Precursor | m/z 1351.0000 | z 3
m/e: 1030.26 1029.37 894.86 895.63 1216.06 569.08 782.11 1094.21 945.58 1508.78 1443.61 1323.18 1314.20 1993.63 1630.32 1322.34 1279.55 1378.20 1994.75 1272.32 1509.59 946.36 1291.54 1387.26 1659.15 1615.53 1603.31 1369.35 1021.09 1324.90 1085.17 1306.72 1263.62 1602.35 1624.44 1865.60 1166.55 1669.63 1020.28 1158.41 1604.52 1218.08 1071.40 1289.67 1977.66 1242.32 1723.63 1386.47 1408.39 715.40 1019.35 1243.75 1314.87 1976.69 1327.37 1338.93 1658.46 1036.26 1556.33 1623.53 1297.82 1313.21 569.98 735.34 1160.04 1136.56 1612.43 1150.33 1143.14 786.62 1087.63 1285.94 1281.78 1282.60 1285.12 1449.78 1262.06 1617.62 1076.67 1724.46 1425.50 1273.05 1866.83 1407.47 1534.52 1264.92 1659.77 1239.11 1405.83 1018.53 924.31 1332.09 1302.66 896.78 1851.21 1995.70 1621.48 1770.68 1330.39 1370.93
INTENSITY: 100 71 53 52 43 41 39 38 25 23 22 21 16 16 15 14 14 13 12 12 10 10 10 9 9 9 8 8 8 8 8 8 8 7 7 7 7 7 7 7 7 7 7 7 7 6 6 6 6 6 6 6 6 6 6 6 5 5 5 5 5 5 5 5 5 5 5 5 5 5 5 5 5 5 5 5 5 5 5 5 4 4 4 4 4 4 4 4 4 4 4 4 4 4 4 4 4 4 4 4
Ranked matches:
1. DFETLENWMLQTLNEEPATPEPEAEPPRAPELK(tmt) [99%]
Molecular formula: C177[13C]4H277N42[15N]O60S
Theoretical neutral mass: 4049.9771 Da
Explained intensity: 45%
Cleavages seen: 15 of 32
Species: Mus musculus
Peak annotations:
715.40 → y4+
786.62 → y5+
1136.56 → y8+
569.08 → y8++
782.11 → y12++
894.86 → y14++
945.58 → y15++
1029.37 → y17++
1094.21 → y18++
1216.06 → y20++
1272.32 → y21++
1323.18 → y22++
1443.61 → y24++
1659.15 → y27++
1723.63 → y28++
735.34 → b6+
1166.55 → b9+
1279.55 → b10+
1407.47 → b11+
1993.63 → b16+
1085.17 → y18-H2O++
1378.20 → y23-NH3++ or y23-H2O++
1508.78 → y25++ or b12+
1994.75 → b16+ isotope

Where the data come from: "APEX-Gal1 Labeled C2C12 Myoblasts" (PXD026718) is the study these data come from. Species: Mus musculus. The sample: strain: C2C12; material: myoblast cells; treatment: APEX-galectin-1 proximity labeling; extract: streptavidin enrichment of biotinylated proteins. Cleaved with trypsin. Note that the data were acquired on Orbitrap Fusion with CID fragmentation. Fragments were measured at unit resolution, so match them within 0.5 m/z.